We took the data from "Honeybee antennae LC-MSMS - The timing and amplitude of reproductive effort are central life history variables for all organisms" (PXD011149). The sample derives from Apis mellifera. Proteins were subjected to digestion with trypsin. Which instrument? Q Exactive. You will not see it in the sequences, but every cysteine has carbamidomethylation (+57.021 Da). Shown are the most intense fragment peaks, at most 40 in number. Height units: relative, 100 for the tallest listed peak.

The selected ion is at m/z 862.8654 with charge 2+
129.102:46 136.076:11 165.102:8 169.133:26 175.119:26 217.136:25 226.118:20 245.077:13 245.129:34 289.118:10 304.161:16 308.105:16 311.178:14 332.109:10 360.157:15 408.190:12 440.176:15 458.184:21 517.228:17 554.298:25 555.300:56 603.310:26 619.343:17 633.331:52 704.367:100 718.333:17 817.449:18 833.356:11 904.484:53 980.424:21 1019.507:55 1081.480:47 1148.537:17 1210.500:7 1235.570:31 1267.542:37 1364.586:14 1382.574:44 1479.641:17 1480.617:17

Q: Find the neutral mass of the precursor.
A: The calculation (m/z − 1.00728) × 2 returns 1723.716 Da.

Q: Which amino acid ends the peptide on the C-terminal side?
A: That is arginine (R).

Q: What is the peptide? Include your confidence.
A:
- [Acetyl]-GDKDGETFDDAVEER (99%)

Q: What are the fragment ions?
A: 175.119 y1, 304.161 y2, 603.310 y5, 718.333 y6, 833.356 y7, 980.424 y8, 1081.480 y9, 1210.500 y10, 1267.542 y11, 1382.574 y12, 458.184 b4, 1364.586 y12-H2O, 440.176 b4-H2O

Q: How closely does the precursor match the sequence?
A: theoretical_mz=862.8659; error=-0.6 ppm.

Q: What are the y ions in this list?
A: y1, y2, y5, y6, y7, y8, y9, y10, y11 and y12.

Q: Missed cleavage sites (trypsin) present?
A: 1, C-terminal to K3.

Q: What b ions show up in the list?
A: b4.